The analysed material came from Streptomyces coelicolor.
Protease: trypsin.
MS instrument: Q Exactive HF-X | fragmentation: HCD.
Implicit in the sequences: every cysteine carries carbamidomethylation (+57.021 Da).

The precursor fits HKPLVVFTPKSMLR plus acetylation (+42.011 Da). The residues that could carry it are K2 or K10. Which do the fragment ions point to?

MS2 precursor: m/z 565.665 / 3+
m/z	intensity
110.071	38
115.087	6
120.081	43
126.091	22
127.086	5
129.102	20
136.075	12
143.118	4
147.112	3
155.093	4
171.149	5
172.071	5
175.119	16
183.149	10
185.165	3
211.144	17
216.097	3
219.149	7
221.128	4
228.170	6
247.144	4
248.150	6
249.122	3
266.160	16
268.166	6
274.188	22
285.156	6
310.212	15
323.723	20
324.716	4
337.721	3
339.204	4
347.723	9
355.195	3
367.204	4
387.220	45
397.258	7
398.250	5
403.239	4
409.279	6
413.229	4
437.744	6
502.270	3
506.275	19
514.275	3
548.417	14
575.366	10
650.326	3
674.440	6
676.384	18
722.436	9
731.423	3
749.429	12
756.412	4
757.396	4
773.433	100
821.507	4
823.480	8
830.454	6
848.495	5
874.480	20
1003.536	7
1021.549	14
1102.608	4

Agreement with y5 at 676.384, y6 at 773.433 and y7 at 874.480 is found for K10 but not for K2. K10 carries the modification: HKPLVVFTPK[Acetyl]SMLR.

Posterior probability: 0.99
Annotation: 175.119: y1, 506.275: y4, 676.384: y5, 773.433: y6, 387.220: y6^2, 874.480: y7, 437.744: y7^2, 1021.549: y8, 266.160: b2, 575.366: b5, 674.440: b6, 337.721: b6^2, 821.507: b7, 756.412: y6-NH3, 1003.536: y8-H2O, 502.270: y8-H2O^2, 1102.608: y9-H2O, 248.150: b2-H2O, 183.149: internal PL-CO, 211.144: internal PL, 219.149: internal VF-CO, 221.128: internal FT-CO, 247.144: internal VF, 249.122: internal FT, 268.166: internal PK[Acetyl], 310.212: internal PLV, 355.195: internal PK[Acetyl]S, 409.279: internal PLVV, 110.071: Imm-H, 120.081: Imm-F, 126.091: Imm-K(ac)-NH3, 143.118: Imm-K(ac)